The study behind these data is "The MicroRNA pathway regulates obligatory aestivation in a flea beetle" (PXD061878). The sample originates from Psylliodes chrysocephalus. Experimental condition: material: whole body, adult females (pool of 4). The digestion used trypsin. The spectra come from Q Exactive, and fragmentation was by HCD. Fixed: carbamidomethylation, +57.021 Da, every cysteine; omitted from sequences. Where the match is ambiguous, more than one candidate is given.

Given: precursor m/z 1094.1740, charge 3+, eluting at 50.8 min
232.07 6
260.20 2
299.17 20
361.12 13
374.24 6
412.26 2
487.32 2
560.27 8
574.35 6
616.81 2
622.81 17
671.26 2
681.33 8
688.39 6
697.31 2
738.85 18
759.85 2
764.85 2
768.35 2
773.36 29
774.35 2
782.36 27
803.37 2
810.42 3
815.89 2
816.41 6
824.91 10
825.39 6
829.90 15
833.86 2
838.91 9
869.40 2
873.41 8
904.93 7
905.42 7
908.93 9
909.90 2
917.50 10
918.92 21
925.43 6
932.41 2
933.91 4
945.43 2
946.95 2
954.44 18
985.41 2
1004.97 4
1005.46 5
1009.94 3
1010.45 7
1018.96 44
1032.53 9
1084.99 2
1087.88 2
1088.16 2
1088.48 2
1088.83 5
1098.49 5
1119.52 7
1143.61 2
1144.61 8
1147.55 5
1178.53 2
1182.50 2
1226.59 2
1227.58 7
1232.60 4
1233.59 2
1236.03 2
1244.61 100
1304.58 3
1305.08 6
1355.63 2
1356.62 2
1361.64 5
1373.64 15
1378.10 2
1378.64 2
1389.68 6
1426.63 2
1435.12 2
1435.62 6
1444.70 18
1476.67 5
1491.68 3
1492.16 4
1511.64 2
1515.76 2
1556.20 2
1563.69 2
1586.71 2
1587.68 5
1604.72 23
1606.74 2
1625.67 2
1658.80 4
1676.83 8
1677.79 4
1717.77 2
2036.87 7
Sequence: AVQLNFHDGHLEDSICAEPDDTQNSLNIK
How sure: confident, 99%
Other possibilities: none
Calculated monoisotopic mass: 3279.5102 Da
Share of listed intensity explained: 79%
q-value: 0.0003
Source protein: Apolipophorin (PSYICH_LOCUS3168, A0A9P0CET2)
Position in protein: 111-139
Organism: Psylliodes chrysocephalus
Neutral mass: 3279.500 Da
Explained peaks: 1244.61 y11 | 1018.96 b18++ | 773.36 b14-H2O++ | 782.36 b14++ | 1604.72 y14 | 918.92 b16++ | 299.17 b3 | 738.85 b13++ | 954.44 b17++ | 1444.70 y13 | 622.81 y11++ | 1373.64 y12 | 829.90 b15-H2O++ | 361.12 internal CAE | 917.50 y8 | 838.91 b15++ | 1032.53 y9 | 1676.83 b15 | 560.27 b10++ | 681.33 b12++ | 1227.58 y11-NH3 | 2036.87 b18 | 1119.52 b10 | 1010.45 b18-NH3++ | 1305.08 y23++ M+1 | 688.39 y6 | 1435.62 y25++ M+1 | 232.07 internal CA | 574.35 y5 | 374.24 y3 | 1476.67 b13 | 1587.68 y14-NH3 | 1361.64 b12 | 1147.55 y10 | 1232.60 b11 | 1658.80 b15-H2O | 810.42 b7 | 1009.94 b18-H2O++ | 1491.68 y26++ | 1304.58 y23++ | 616.81 b11++ | 1088.48 precursor-NH3+++ | 1356.62 y12-NH3 | 1378.10 y24++ | 1355.63 y12-H2O | 260.20 y2 | 1182.50 b21++ | 909.90 b16-H2O++ | 412.26 b4 | 671.26 internal PDDTQN | 1586.71 y14-H2O | 487.32 y4 | 1178.53 y21++ | 1435.12 y25++ | 1563.69 b14 | 1088.16 precursor-H2O+++ | 1426.63 y25-NH3++ | 1226.59 y11-H2O | 945.43 b17-H2O++ | 1236.03 y22++